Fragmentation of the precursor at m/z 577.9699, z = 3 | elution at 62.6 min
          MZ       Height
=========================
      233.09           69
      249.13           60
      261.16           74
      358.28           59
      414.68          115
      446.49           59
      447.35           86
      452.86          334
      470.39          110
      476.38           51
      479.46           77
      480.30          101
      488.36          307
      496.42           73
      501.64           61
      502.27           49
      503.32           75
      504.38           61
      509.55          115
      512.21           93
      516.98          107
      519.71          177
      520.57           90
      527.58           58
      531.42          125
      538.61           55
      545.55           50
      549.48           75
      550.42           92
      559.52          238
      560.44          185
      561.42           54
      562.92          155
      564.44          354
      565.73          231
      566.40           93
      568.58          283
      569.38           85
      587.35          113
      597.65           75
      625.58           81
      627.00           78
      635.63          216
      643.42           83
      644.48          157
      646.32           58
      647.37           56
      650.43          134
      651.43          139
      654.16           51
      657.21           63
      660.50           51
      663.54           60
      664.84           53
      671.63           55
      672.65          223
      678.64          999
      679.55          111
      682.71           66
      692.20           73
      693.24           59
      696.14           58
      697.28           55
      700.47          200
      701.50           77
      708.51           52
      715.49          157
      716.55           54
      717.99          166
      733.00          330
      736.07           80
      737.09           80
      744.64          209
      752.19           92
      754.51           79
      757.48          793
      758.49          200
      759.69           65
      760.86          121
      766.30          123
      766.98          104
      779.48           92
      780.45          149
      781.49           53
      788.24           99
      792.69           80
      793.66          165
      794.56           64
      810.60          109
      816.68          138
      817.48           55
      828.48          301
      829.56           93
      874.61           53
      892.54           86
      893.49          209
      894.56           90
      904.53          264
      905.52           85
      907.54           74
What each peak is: y4 (480.30), y5 (643.42), y6 (700.47), y7 (757.48), y8 (904.53), y8++ (452.86), y9++ (509.55), b6 (587.35), b7 (715.49), b8 (828.48), b10++ (516.98), b15++ (793.66), b5 or b9++ (488.36), y6 13C (701.50), b7 13C (716.55), y7 13C (758.49), b8 13C (829.56), y8 13C (905.52)
Peptide: VTTDAVQIFGGYGYIK
Reliability: 0.99
Other candidates: n/a
PTMs: none | Intensity explained: 27% | Observed mass: 1730.888 Da | Order taken from the database: V1-V6, G13-I15

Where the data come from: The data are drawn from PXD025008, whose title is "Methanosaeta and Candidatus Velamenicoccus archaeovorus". Conditions of this sample: run type: fraction series; organism: Methanosaeta and Candidatus Velamenicoccus archaeovorus (enrichment culture); material: cells; medium: methanogenic medium with limonene as carbon source; fraction: gel slice 10. The digest was prepared with trypsin. Instrument: LTQ Orbitrap Velos; fragmentation: CID. MS2 resolution: low (0.5 m/z tolerance).